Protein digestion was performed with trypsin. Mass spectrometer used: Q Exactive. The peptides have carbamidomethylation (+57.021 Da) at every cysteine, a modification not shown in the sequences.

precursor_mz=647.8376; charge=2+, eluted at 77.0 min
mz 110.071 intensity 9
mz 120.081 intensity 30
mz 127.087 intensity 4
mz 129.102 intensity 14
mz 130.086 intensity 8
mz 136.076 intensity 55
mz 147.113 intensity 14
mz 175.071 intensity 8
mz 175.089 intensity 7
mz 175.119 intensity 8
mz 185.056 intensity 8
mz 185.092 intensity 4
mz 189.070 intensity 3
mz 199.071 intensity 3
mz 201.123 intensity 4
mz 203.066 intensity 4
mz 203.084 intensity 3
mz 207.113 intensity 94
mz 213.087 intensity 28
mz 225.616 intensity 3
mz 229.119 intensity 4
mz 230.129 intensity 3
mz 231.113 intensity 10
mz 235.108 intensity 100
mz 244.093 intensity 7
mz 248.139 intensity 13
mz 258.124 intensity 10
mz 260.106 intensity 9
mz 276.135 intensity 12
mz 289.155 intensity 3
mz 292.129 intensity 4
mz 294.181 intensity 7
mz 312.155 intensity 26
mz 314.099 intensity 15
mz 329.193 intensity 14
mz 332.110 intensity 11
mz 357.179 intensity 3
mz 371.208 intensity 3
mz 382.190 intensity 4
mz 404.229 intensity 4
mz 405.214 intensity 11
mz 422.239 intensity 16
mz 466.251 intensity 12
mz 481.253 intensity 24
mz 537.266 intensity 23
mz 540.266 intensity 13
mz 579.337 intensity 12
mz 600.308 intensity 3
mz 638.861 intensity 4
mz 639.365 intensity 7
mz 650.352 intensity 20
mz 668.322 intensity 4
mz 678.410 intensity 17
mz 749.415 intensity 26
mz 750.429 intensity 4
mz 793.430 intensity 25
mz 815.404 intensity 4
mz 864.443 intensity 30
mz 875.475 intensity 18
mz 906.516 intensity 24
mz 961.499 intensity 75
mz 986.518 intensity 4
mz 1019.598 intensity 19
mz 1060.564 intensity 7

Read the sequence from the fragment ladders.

The precursor sits at m/z 647.8376 with charge 2+, so the neutral mass is 1293.661 Da.

y series from the C-terminal end, starting value H2O + H+ (19.018):
y1 147.113: +128.095 = K
y2 294.181: +147.068 = F
y3 422.239: +128.058 = Q
y4 537.266: +115.027 = D
y5 650.352: +113.086 = L/I
y6 749.415: +99.063 = V
y7 864.443: +115.028 = D
y8 961.499: +97.056 = P
y9 1060.564: +99.065 = V
Going from the last y ion to the whole peptide (MH+): 234.10 = tentatively A + Y, or F + S, or H + P, order unknown

Reading, N- to C-terminus: [234.10]VPDVLDQFK (unresolved stretches are given as masses). Mass does not tell L from I, so L stands for either.

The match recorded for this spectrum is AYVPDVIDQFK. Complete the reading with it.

234.10 Da is AY, whose residues add up to 234.100.
Peptide mass: 1293.661 Da (calculated).

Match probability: 99%
Marked peaks: 147.113 = y(1), 294.181 = y(2), 422.239 = y(3), 537.266 = y(4), 650.352 = y(5), 749.415 = y(6), 864.443 = y(7), 961.499 = y(8), 481.253 = y(8)++, 1060.564 = y(9), 235.108 = b(2), 129.102 = y(1)-H2O, 130.086 = y(1)-NH3, 404.229 = y(3)-H2O, 405.214 = y(3)-NH3, 207.113 = a(2), 185.092 = int. PD-CO, 201.123 = int. ID-CO, 213.087 = int. PD, 229.119 = int. ID, 244.093 = int. DQ, 312.155 = int. VPD, 357.179 = int. IDQ, 540.266 = int. PDVID, 668.322 = int. PDVIDQ, 120.081 = Imm-F, 136.076 = Imm-Y
Looks chimeric with: QFIIDVLHPGR, 2+, precursor 647.87. Ions: 175.119 = y(1), 276.135 = b(2), 329.193 = y(3), 466.251 = y(4), 579.337 = y(5), 793.430 = y(7), 906.516 = y(8), 1019.598 = y(9)